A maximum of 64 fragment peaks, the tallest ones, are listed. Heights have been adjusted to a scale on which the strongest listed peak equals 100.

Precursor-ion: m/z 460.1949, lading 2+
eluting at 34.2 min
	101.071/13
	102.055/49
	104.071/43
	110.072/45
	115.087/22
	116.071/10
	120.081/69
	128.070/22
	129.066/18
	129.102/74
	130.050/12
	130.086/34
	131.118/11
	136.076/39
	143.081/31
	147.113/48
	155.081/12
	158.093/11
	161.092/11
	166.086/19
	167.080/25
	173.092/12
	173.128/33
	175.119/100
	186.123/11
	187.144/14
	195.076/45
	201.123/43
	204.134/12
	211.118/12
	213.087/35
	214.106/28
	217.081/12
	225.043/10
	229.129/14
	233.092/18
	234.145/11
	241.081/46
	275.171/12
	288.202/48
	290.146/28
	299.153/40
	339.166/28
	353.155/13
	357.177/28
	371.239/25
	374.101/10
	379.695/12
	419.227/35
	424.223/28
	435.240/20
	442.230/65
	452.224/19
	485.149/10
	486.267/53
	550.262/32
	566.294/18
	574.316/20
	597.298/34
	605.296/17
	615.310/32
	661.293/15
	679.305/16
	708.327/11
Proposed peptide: (pyro)-QEEDM(ox)LR (99%)
Mods: cyclisation to pyroglutamate on the N-terminus and oxidation on M5; Molecular formula: C36H58N10O16S; Matched intensity: 29%; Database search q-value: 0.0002; Precursor neutral mass: 918.375 Da; Residues the ladder does not order: Q1-E2
Interpreted peaks: y1 (175.119) | y4-CH4SO (486.267) | immonium E (102.055) | y2 (288.202) | b2 (241.081) | a2 (213.087) | y5-CH4SO (615.310) | y4 (550.262) | y3-CH4SO (371.239) | y3 (435.240) | y5 (679.305) | y5-H2O (661.293) | immonium Q (101.071) | y1-NH3 (158.093) | b4 (485.149)

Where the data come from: Sample organism: Drosophila melanogaster. The proteins were cleaved with trypsin. Instrument and fragmentation method: Q Exactive, HCD.